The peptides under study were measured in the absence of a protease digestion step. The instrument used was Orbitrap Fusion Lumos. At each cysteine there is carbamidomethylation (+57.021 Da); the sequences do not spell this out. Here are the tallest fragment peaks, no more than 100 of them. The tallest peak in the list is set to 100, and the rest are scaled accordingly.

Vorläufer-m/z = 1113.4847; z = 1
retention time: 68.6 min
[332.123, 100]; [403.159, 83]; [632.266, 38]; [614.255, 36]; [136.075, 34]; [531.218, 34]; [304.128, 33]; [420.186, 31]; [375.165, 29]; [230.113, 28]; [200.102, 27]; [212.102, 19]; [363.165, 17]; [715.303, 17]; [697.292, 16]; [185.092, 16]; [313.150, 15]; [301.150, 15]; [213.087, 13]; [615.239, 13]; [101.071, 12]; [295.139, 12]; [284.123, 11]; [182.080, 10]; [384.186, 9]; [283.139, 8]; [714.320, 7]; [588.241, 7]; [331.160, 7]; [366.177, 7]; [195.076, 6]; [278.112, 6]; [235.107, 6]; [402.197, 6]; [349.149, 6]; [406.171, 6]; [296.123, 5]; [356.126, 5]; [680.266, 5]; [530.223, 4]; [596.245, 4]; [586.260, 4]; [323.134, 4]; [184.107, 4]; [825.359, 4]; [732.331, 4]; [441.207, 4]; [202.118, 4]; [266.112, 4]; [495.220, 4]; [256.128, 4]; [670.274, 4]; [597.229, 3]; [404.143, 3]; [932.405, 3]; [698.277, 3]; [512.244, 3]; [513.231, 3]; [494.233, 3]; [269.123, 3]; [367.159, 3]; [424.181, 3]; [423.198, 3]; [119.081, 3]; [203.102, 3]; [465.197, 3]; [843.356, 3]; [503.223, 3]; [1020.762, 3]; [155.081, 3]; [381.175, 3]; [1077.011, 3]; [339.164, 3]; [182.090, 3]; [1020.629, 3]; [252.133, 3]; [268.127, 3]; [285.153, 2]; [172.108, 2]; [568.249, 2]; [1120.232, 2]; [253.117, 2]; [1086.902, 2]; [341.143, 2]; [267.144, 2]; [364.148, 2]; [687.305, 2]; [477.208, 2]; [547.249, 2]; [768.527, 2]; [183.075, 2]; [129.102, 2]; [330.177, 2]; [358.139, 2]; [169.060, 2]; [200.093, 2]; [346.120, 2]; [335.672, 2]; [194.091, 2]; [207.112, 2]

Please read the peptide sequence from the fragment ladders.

The 1+ precursor at m/z 1113.4847 corresponds to a neutral mass of 1112.477 Da.

y ladder, read from the C-terminal end, beginning with water plus a proton (19.018):
y1 182.080: +163.062 = Y
y2 253.117: +71.037 = A
y3 381.175: +128.058 = Q
Delta mass, final y ion to intact peptide (MH+): 732.31 = an unread stretch

The b ions, taken from the N-terminus, build up from a proton (1.007):
b ion 169.060: +168.053 = an unread stretch
b ion 332.123: +163.063 = Y
b ion 403.159: +71.036 = A
b ion 531.218: +128.059 = Q
b ion 632.266: +101.048 = T
b ion 932.405: +300.139 = a gap that may be H + Y, or N + W (this step gives no order)
Final b -> MH+ less water: 163.07 = Y

The complement of y 381.175 lies 101.05 from b 632.266: T

So far the sequence reads {168.053}YAQTTQAY, with masses in place of the unread parts.

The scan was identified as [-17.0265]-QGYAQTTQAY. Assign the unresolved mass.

168.053 = [-17.0265]-QG (calculated 168.053)
Total: 1112.477 Da calculated, 1112.477 Da from the precursor.

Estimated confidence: very high
Peak annotations: 332.123 (b3), 403.159 (b4), 632.266 (b6), 614.255 (b6-H2O), 136.075 (Imm-Y), 531.218 (b5), 304.128 (a3), 420.186 (internal GYAQ), 375.165 (a4), 230.113 (internal QT), 200.102 (internal AQ), 212.102 (internal QT-H2O), 363.165 (y3-H2O), 715.303 (b7-H2O), 185.092 (internal TT-H2O), 313.150 (internal QTT-H2O), 301.150 (internal AQT), 615.239 (b6-NH3), 101.071 (Imm-Q), 182.080 (y1), 283.139 (internal AQT-H2O), 331.160 (internal QTT), 235.107 (y2-H2O), 402.197 (internal AQTT), 202.118 (internal QT-CO), 932.405 (b9), 203.102 (internal TT), 843.356 (b8-H2O), 503.223 (a5), 381.175 (y3), 172.108 (internal AQ-CO), 253.117 (y2), 169.060 (b2)